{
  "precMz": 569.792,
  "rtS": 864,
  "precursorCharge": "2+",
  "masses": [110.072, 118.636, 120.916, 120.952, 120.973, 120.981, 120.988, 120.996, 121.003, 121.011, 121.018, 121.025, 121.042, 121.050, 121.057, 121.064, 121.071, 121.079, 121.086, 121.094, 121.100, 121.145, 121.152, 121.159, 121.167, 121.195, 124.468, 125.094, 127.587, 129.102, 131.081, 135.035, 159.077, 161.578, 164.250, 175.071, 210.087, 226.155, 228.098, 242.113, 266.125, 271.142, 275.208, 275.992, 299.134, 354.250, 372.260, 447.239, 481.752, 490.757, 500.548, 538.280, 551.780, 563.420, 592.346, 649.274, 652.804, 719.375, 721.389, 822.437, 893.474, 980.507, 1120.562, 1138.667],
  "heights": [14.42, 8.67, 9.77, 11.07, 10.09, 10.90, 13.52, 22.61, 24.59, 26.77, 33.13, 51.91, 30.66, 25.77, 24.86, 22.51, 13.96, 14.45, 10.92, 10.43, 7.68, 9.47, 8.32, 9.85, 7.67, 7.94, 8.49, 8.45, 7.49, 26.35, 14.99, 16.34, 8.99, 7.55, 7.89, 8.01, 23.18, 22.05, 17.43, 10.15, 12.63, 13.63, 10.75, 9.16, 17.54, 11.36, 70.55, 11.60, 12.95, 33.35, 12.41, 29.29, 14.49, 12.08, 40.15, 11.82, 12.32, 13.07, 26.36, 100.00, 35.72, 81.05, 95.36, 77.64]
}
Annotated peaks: 129.10: y1-H2O, 131.08: a2, 159.08: b2, 228.10: b3-H2O, 275.21: y2, 299.13: b4-H2O, 354.25: y3-H2O, 372.26: y3, 447.24: y8^2, 481.75: y9-H2O^2, 490.76: y9^2, 592.35: y5, 721.39: y6, 822.44: y7, 893.47: y8, 980.51: y9
Peptide matches:
1. GTSATEGYPKK | 0.99
PTMs: none | Elemental formula: C49H79N13O18 | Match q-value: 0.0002 | Organism: Homo sapiens | Order taken from the database: G1-T2, G7-Y8

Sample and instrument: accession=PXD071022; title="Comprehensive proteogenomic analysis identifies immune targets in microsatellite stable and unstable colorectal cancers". Sample organism: Homo sapiens. Recorded for this sample: material: primary tumor tissue (colon); clinical group: colorectal adenocarcinoma; extract: HLA class I peptides (W6/32 immunoprecipitation). Prep note: protease digestion skipped. Data acquired on Orbitrap Ascend.